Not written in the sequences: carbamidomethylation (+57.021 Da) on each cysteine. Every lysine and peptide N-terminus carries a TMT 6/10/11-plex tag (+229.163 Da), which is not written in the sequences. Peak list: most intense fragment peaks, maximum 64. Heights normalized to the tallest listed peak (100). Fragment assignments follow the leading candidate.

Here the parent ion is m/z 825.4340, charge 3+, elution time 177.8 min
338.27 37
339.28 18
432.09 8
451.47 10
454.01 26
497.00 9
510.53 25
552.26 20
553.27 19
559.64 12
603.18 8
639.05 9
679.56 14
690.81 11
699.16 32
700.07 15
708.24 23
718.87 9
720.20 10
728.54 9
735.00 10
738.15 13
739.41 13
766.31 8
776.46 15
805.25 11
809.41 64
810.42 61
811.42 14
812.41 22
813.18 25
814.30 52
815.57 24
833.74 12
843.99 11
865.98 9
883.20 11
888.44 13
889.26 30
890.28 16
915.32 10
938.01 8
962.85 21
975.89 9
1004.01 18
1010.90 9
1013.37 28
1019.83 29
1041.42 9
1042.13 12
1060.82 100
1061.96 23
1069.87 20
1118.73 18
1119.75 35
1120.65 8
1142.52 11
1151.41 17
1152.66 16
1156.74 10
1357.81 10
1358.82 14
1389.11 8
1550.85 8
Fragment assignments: 338.27: y2; 451.47: y3; 552.26: y4; 699.16: y5; 812.41: y6; 728.54: y12²⁺; 833.74: y14²⁺; 809.41: b5; 1118.73: b8; 603.18: b9²⁺; 888.44: b14²⁺ or b6-H2O; 700.07: y5 isotope
What it could be: {"FDFVAPLVSNDDLLM(ox)TLYR": "confident"}
Mods: oxidation on M15; Calculated monoisotopic mass: 2473.2766 Da; Precursor mass error: +1.4 ppm; Backbone bonds with an ion: 9 of 18; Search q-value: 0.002; Protein match: Eukaryotic translation initiation factor 3 subunit L (PAPYR_6321, A0ABQ8UFM6); Taxon: Paratrimastix pyriformis; Measured neutral mass: 2473.280 Da

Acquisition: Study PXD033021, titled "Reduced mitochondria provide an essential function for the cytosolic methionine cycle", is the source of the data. Species of origin: Paratrimastix pyriformis. Conditions of this sample: material: cells; tmt channels: differential centrifugation subcellular fractions (LOPIT). The digest was prepared with trypsin. For these measurements the instrument was Orbitrap Fusion and fragmentation was done by CID. Low-resolution MS/MS; allow 0.5 m/z on fragment masses.